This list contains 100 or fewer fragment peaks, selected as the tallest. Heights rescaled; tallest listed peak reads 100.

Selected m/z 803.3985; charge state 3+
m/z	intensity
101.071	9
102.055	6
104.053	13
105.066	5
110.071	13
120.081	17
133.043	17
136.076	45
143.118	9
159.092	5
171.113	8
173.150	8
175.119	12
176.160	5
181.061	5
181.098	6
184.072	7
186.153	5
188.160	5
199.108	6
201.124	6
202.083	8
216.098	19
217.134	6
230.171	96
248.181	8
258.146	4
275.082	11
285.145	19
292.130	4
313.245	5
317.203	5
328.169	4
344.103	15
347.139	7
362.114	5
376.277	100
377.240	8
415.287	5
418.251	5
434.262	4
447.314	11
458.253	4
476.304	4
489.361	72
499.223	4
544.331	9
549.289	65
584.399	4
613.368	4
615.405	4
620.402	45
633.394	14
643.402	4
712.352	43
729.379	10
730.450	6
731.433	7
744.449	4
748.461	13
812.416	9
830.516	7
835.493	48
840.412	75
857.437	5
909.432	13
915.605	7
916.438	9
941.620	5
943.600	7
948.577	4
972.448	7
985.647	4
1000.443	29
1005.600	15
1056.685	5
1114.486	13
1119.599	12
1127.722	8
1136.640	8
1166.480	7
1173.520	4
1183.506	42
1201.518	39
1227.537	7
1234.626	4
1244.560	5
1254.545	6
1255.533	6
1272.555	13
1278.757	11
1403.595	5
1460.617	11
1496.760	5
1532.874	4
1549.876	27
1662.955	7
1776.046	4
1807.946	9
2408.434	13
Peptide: (+229.16)-FGDYQC(+57.02)NSAMGISQMLK(+229.16)
ID confidence: 99%
PTMs: a TMT 6/10/11-plex tag on the N-terminus, carbamidomethylation on C6 and a TMT 6/10/11-plex tag on K17; Theoretical neutral mass: 2407.1740 Da; Precursor mass error: -0.1 ppm; Intensity explained: 72%; Measured neutral mass: 2407.174 Da
Interpreted peaks: 101.071 [imm. Q], 104.053 [imm. M], 120.081 [imm. F], 133.043 [imm. C(cam)], 136.076 [imm. Y], 143.118 [internal GI-CO], 171.113 [internal GI], 184.072 [internal NS-H2O], 201.124 [internal IS], 202.083 [internal NS], 216.098 [internal SQ], 230.171 [cleaved tag], 258.146 [internal GIS], 275.082 [internal C(+57.02)N], 292.130 [internal YQ], 344.103 [internal C(+57.02)NS-H2O], 347.139 [internal SQM], 362.114 [internal C(+57.02)NS], 376.277 [y1], 377.240 [b1], 418.251 [y5^2], 434.262 [b2], 489.361 [y2], 549.289 [b3], 620.402 [y3], 712.352 [b4], 730.450 [y4-H2O], 731.433 [y4-NH3], 748.461 [y4], 812.416 [a5], 835.493 [y5], 840.412 [b5], 948.577 [y6], 972.448 [a6], 1000.443 [b6], 1005.600 [y7], 1114.486 [b7], 1136.640 [y8], 1173.520 [a8], 1183.506 [b8-H2O], 1201.518 [b8], 1244.560 [a9], 1254.545 [b9-H2O], 1255.533 [b9-NH3], 1272.555 [b9], 1403.595 [b10], 1460.617 [b11]

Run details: The sample under study is from Homo sapiens. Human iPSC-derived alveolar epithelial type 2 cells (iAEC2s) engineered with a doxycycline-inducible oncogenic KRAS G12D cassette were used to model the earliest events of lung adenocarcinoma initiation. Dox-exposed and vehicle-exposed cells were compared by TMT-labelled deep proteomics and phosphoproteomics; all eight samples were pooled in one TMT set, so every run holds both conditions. Recorded for this sample: strain: iPSC line with NKX2-1 GFP and SFTPC tdTomato reporters; material: iPSC-derived alveolar epithelial type 2 cells; genotype: doxycycline-inducible KRAS G12D in AAVS1; extract: whole proteome; tmt mix: doxycycline vs vehicle. The digest was prepared with trypsin. Acquisition instrument: Q Exactive HF-X. Fragment m/z values are singly charged equivalents where a charge could be assigned, and as recorded otherwise.